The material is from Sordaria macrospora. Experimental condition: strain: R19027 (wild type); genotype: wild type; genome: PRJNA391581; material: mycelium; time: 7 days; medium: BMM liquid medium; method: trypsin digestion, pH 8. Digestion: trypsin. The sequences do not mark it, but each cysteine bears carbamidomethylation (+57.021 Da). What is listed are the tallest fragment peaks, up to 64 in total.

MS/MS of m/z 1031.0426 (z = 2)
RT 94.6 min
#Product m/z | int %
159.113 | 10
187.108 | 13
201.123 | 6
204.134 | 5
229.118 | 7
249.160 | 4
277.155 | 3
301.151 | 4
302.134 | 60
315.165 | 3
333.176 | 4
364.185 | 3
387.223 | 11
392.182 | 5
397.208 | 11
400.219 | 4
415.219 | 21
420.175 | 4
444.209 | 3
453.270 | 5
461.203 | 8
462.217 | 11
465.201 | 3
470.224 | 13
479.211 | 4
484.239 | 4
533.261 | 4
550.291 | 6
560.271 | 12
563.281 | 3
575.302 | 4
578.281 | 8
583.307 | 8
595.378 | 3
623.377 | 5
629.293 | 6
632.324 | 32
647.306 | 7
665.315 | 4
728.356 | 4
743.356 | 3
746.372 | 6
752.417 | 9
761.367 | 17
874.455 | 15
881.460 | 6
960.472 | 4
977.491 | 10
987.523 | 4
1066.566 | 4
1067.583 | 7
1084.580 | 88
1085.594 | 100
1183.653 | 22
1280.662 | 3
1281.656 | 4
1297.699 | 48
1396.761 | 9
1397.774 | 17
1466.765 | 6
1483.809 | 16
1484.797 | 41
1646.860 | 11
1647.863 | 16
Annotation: 1084.580 is y10, 302.134 is b3, 1297.699 is y12, 632.324 is y6, 1183.653 is y11, 415.219 is b4, 761.367 is y7, 1483.809 is y14, 1647.863 is y15 iso1, 874.455 is y8, 187.108 is b2, 560.271 is b5-H2O, 1646.860 is y15, 387.223 is a4, 462.217 is y4, 397.208 is b4-H2O, 977.491 is b9, 159.113 is a2, 1396.761 is y13, 578.281 is b5, 229.118 is internal-DL, 647.306 is b6-H2O, 1466.765 is y14-NH3, 201.123 is internal-DL-CO, 746.372 is b7-H2O, 204.134 is y2, 623.377 is internal-PLLEGL, 453.270 is internal-PLLE, 392.182 is internal-DLY, 333.176 is y3, 1066.566 is y10-H2O, 575.302 is y5, 960.472 is b9-NH3, 249.160 is internal-LY-CO, 479.211 is internal-DLYS, 665.315 is b6, 301.151 is internal-SVN, 1281.656 is y12-NH3 iso1, 400.219 is internal-SVNV, 315.165 is y3-H2O, 277.155 is internal-LY, 1280.662 is y12-NH3, 444.209 is y4-H2O, 743.356 is y7-H2O, 364.185 is internal-LYS
Putative IDs:
* SVDLYSVNVPLLEGLEEGK 99%
Monoisotopic mass: 2060.0678 Da
Protein: Survival protein SurE-like phosphatase/nucleotidase domain-containing protein (SMACR_03377, A0A8S8ZWI1)
Location: 211-229
Organism: Sordaria macrospora
Observed mass: 2060.071 Da
Order taken from the database: S1-V2, P10-L11, G18-K19